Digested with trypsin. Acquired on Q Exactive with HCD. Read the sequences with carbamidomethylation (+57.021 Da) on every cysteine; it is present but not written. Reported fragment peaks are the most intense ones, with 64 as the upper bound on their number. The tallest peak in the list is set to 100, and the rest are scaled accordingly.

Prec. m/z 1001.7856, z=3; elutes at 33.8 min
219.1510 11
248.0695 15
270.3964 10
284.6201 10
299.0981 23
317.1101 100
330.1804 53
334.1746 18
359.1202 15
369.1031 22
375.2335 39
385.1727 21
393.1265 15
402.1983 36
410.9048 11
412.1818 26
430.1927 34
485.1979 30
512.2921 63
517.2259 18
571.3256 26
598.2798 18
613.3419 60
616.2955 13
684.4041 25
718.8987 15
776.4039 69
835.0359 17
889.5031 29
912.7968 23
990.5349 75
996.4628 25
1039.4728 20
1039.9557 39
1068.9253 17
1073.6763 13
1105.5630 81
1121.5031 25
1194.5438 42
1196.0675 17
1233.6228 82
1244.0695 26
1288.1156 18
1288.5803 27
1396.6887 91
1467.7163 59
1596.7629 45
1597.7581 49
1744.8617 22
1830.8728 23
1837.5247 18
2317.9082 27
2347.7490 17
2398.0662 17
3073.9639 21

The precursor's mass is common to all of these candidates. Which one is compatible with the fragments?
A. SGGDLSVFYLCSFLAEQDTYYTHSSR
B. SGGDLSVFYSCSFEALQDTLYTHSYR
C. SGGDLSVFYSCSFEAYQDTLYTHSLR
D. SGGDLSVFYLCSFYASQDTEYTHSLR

C fits best. Match counts for b and y ions: 7 for A, 11 for B, 18 for C and 12 for D.

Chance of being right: 0.99
Matched peaks:
SC internal: 248.0695
b4-H2O: 299.0981
b4: 317.1101
SVF internal: 334.1746
y3: 375.2335
a5: 402.1983
b5-H2O: 412.1818
b5: 430.1927
y4: 512.2921
b6: 517.2259
b7-H2O: 598.2798
y5: 613.3419
b7: 616.2955
y6: 776.4039
y8: 990.5349
y17++: 1039.4728
y9: 1105.5630
y19++: 1194.5438
y10: 1233.6228
y20++: 1244.0695
y11: 1396.6887
y12: 1467.7163
y13: 1596.7629
y13 isotope: 1597.7581
y15: 1830.8728